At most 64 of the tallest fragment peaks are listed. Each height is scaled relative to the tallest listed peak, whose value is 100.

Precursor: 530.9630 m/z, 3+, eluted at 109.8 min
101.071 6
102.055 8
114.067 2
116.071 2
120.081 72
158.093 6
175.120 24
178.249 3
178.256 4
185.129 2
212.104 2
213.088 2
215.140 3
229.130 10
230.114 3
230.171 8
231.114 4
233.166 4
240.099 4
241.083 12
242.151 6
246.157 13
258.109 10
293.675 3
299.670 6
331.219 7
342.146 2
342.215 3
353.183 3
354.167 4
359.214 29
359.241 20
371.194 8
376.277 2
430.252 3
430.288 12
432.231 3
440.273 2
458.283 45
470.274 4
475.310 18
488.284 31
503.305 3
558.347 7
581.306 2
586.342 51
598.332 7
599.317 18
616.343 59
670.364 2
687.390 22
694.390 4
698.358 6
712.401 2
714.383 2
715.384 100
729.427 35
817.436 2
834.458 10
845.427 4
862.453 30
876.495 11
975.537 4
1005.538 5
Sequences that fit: {"(tmt)-EVQEFLQEIAR": 0.99}
PTMs: a TMT 6/10/11-plex tag on the N-terminus
Calculated monoisotopic mass: 1589.8616 Da
Explained intensity: 89%
Bonds covered: 10 of 10
Protein's organism: Desulfitobacterium hafniense
Peak annotations: 715.38: b(4), 120.08: imm(F), 616.34: y(5), 586.34: b(3), 458.28: b(2), 729.43: y(6), 488.28: y(4), 862.45: b(5), 359.21: b(1), 175.12: y(1), 687.39: a(4), 359.24: y(3), 599.32: y(5)-NH3, 246.16: y(2), 430.29: a(2), 876.50: y(7), 258.11: int(QE), 229.13: y(2)-NH3, 834.46: a(5), 230.17: whole tag, 102.06: imm(E), 371.19: int(LQE), 598.33: y(5)-H2O, 331.22: a(1), 558.35: a(3), 299.67: y(5)-H2O²⁺, 158.09: y(1)-NH3, 101.07: imm(Q), 242.15: int(LQ), 698.36: b(4)-NH3, 1005.54: y(8), 975.54: b(6), 470.27: y(4)-H2O, 240.10: int(QE-H2O), 845.43: b(5)-NH3, 342.22: y(3)-NH3, 230.11: int(QE-CO), 353.18: int(LQE-H2O), 712.40: y(6)-NH3, 440.27: b(2)-H2O, 185.13: int(IA)

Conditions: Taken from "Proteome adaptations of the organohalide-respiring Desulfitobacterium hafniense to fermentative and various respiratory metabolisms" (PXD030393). The sample was obtained from Desulfitobacterium hafniense DCB-2. Recorded for this sample: strain: DCB-2; material: cells; extract: OFF-Gel peptide fraction; fraction: 01. Digestion: trypsin. Tandem mass spectra were obtained on Orbitrap Fusion Lumos by means of HCD fragmentation.